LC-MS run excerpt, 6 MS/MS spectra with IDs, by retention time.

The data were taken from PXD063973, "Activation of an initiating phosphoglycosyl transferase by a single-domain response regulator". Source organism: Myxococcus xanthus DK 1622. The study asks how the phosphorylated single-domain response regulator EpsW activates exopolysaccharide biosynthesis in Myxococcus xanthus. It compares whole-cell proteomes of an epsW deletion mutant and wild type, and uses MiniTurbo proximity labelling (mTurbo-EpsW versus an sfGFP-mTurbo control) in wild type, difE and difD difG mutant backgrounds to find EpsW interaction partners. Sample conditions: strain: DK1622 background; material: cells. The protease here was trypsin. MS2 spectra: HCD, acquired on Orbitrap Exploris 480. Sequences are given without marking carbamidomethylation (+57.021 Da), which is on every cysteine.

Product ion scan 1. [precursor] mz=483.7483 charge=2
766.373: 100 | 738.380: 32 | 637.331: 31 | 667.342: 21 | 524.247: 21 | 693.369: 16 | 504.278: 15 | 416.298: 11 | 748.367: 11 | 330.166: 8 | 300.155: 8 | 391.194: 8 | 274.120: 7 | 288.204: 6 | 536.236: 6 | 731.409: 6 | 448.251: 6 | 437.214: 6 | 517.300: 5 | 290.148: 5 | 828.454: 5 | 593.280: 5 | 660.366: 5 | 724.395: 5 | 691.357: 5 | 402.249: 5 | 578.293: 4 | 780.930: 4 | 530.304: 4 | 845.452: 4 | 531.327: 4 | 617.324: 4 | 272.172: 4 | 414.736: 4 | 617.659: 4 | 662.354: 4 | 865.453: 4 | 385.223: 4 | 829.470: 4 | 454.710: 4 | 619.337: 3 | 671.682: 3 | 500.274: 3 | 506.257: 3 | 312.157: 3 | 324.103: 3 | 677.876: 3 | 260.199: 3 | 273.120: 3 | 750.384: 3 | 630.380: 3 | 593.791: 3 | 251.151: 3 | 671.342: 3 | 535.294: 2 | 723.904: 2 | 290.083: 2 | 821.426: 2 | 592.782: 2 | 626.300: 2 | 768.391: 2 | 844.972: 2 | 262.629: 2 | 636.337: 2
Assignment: TVELSFDR, 0.99
PTMs: none | Theoretical neutral mass: 965.4818 Da | Matched intensity: 40% | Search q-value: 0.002
Fragment matches: {"y2+": 290.148, "y3+": 437.214, "y4+": 524.247, "y4++": 262.629, "y5+": 637.331, "y6+": 766.373, "b3+": 330.166, "y2-NH3+": 273.120, "y6-H2O+": 748.367, "b3-H2O+": 312.157}
Probably co-isolated: ELGVYCEIHRPDLPAEDIRK/5 at m/z 482.85, with b3+ 300.155, y3+ 416.298, y4+ 531.327, y5+ 660.366, y6+ 731.409, y7+ 828.454

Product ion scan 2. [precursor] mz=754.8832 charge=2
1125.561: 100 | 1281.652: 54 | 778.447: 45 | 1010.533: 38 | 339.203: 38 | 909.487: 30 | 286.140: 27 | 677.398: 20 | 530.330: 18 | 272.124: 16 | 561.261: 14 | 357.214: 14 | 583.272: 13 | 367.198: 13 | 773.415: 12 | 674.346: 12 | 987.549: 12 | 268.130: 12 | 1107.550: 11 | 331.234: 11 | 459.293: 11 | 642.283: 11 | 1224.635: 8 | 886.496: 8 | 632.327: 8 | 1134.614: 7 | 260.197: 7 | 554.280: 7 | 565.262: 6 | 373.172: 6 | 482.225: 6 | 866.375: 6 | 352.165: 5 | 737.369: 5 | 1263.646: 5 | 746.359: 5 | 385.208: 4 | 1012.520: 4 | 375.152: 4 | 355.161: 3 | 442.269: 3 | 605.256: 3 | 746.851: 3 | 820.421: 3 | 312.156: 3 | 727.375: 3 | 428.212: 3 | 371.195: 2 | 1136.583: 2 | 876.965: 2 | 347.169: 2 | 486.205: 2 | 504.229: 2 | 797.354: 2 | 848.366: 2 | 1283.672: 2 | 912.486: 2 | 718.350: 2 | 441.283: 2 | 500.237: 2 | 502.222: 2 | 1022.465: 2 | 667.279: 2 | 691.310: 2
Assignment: SSAEFTLVLGEAER, 0.90
PTMs: none | Theoretical neutral mass: 1507.7518 Da | Matched intensity: 13% | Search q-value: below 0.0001
Fragment matches: {"y5+": 561.261, "y6+": 674.346, "y7+": 773.415, "y8+": 886.496, "y9+": 987.549, "y10+": 1134.614, "y11+": 1263.646, "y11++": 632.327, "b4+": 375.152, "b6-H2O+": 605.256, "b7-H2O+": 718.350, "precursor-NH3++": 746.359}

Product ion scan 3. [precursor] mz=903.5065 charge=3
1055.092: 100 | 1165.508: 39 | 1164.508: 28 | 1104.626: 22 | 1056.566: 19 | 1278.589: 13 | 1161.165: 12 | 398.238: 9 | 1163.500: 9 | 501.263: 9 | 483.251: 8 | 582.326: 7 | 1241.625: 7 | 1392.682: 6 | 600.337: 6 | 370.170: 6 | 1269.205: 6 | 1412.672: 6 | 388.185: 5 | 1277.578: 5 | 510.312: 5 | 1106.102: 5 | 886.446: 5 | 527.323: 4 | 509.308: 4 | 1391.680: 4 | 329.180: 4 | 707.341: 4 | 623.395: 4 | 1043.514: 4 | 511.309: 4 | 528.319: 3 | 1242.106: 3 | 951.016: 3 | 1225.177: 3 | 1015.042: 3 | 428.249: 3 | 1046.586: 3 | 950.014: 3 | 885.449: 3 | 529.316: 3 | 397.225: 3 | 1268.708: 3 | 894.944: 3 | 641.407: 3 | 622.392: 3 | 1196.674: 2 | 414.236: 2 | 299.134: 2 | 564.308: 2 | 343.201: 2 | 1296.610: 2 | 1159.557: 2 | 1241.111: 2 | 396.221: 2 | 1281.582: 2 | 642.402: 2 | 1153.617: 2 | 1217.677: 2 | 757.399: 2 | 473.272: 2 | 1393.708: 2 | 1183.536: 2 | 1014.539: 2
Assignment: TASGALVPLSSLVTQEERPALQAITR, 0.90
PTMs: none | Theoretical neutral mass: 2707.4868 Da | Matched intensity: 46% | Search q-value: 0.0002
Fragment matches: {"y17++": 950.014, "y19++": 1055.092, "y20++": 1104.626, "y21++": 1161.165, "y23++": 1225.177, "y24++": 1268.708, "b5+": 388.185, "b6+": 501.263, "b7+": 600.337, "b13+": 1196.674, "y19-NH3++": 1046.586, "b4-H2O+": 299.134, "b5-H2O+": 370.170, "b6-H2O+": 483.251, "b7-H2O+": 582.326, "a6+": 473.272, "internal VTQ": 329.180, "internal QAIT": 414.236, "y24++ M+1": 1269.205}

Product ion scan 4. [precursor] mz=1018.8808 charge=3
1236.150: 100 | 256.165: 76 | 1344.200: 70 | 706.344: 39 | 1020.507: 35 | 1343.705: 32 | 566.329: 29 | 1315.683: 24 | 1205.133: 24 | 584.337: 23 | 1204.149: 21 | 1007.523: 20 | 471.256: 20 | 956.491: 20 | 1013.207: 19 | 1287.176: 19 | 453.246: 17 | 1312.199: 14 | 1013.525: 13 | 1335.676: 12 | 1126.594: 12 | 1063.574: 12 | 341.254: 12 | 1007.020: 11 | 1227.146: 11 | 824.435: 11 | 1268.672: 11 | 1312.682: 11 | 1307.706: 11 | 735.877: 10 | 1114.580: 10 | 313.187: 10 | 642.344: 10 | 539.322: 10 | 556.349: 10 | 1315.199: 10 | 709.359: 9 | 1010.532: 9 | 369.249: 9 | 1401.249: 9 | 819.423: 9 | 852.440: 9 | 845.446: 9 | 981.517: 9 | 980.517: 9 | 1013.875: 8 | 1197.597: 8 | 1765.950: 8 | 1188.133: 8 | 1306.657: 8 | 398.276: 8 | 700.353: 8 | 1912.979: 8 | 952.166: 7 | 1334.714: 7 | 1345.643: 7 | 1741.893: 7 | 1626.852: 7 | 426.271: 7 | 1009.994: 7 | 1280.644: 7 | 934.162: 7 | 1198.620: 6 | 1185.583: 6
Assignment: LAALGGTPFTLTGLDTSGLAAGLHLPVSEM[Oxidation]K, 0.90
PTMs: oxidation on M30 | Theoretical neutral mass: 3053.6107 Da | Matched intensity: 61% | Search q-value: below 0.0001
Fragment matches: {"y6+": 706.344, "y7+": 819.423, "y8+": 956.491, "y10+": 1126.594, "y12+": 1268.672, "y16+": 1626.852, "y17+": 1741.893, "y20++": 1007.020, "y21++": 1063.574, "y24++": 1236.150, "y26++": 1315.199, "y27++": 1343.705, "b3+": 256.165, "b4+": 369.249, "b5+": 426.271, "b7+": 584.337, "y6-CH4SO+": 642.344, "y24-CH4SO++": 1204.149, "y24-H2O++": 1227.146, "y26-NH3++": 1306.657, "b7-H2O+": 566.329, "b28-H2O++": 1307.706, "a4+": 341.254, "a5+": 398.276, "a7+": 556.349, "precursor-NH3+++": 1013.207, "internal AALG": 313.187, "y20++ M+1": 1007.523, "y27++ M+1": 1344.200}

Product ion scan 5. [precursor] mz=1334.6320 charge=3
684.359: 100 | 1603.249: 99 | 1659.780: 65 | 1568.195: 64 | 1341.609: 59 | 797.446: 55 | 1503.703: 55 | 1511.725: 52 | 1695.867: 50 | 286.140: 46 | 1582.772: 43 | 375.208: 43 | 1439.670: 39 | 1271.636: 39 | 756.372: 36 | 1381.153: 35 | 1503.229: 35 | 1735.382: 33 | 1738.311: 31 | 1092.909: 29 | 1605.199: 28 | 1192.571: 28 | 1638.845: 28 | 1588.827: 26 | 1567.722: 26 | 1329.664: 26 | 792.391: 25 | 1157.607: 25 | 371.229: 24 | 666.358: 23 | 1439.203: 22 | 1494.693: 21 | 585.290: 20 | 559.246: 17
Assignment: LGDLEGVIAEEDGYSAESDAATLLAGLGIDQASHEEPMK, 0.90
PTMs: none | Theoretical neutral mass: 4000.8736 Da | Matched intensity: 57% | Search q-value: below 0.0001
Fragment matches: {"y3+": 375.208, "y12+": 1341.609, "y14+": 1511.725, "y14++": 756.372, "y15+": 1582.772, "y16+": 1695.867, "y27++": 1381.153, "y30++": 1567.722, "y31++": 1603.249, "y32++": 1659.780, "b3+": 286.140, "b6+": 585.290, "b7+": 684.359, "b8+": 797.446, "y14-NH3+": 1494.693, "b7-H2O+": 666.358}

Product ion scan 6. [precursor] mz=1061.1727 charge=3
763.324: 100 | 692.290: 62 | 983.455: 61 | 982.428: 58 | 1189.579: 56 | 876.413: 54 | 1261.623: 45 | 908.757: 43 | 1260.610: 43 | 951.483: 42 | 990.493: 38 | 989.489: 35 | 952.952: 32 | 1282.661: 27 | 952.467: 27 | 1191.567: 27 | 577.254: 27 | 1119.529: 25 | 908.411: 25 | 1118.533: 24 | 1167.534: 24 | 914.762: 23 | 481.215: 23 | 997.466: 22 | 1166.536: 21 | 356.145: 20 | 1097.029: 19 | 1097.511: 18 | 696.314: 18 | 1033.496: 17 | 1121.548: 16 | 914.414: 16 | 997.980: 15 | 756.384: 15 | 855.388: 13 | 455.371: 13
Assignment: CAHVDLSAQPSPEEVTSLAAELLADSAEDR, 0.90
PTMs: only the fixed ones | Theoretical neutral mass: 3180.4881 Da | Matched intensity: 64% | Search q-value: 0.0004
Fragment matches: {"y5+": 577.254, "y6+": 692.290, "y7+": 763.324, "y8+": 876.413, "y9+": 989.489, "y10+": 1118.533, "y11+": 1189.579, "y12+": 1260.610, "b6+": 696.314, "b9+": 982.428, "b11+": 1166.536, "b21++": 1097.029, "y23-NH3++": 1191.567, "b18-NH3++": 952.952, "internal PEE": 356.145, "y9+ M+1": 990.493, "y10+ M+1": 1119.529, "b11+ M+1": 1167.534, "y12+ M+1": 1261.623}